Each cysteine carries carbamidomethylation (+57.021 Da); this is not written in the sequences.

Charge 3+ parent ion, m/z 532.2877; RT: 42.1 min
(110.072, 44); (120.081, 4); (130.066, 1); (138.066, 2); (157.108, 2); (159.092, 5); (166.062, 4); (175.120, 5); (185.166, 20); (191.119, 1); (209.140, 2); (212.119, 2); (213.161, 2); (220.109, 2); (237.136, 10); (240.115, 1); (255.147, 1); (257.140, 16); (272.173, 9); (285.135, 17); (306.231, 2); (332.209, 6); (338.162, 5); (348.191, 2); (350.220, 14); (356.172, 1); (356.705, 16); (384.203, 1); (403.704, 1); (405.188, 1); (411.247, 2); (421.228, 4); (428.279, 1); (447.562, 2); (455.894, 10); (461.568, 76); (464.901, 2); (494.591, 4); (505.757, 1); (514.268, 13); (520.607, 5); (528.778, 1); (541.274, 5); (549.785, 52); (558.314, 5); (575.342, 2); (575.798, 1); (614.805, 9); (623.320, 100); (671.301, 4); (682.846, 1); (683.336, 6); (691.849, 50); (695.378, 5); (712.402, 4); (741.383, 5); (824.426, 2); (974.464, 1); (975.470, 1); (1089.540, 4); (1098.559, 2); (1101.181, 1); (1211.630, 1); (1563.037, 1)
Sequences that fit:
1. LVHFAWEHFRPR, 99%
Modifications: none | Mass error: +6.0 ppm | Intensity explained: 90% | Bond coverage: 11 of 11 | Protein: Opioid growth factor receptor (OGFR, Q9NZT2) | Measured neutral mass: 1593.841 Da | Residues the ladder does not order: none
Identified fragments:
H immonium 110.07
F immonium 120.08
y1-H2O 157.11
W immonium 159.09
y1 175.12
a2 185.17
int. VH-CO 209.14
b2 213.16
int. VH 237.14
y2-NH3 255.15
int. HF-CO 257.14
y2 272.17
int. HF 285.14
b3-H2O 332.21
y5-NH3^2 348.19
b3 350.22
int. HFA 356.17
y5^2 356.71
int. VHF 384.20
y3-NH3 411.25
y6^2 421.23
y3 428.28
y10^3 461.57
y11^3 494.59
y7-NH3^2 505.76
y7^2 514.27
y8-NH3^2 541.27
y8^2 549.79
y4-NH3 558.31
y4 575.34
y9-NH3^2 614.81
y9^2 623.32
y10-H2O^2 682.85
y10-NH3^2 683.34
y10^2 691.85
y5-NH3 695.38
y5 712.40
y11^2 741.38
y6-NH3 824.43
y8 1098.56

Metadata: The sample is from Homo sapiens. Fragmentation used: HCD.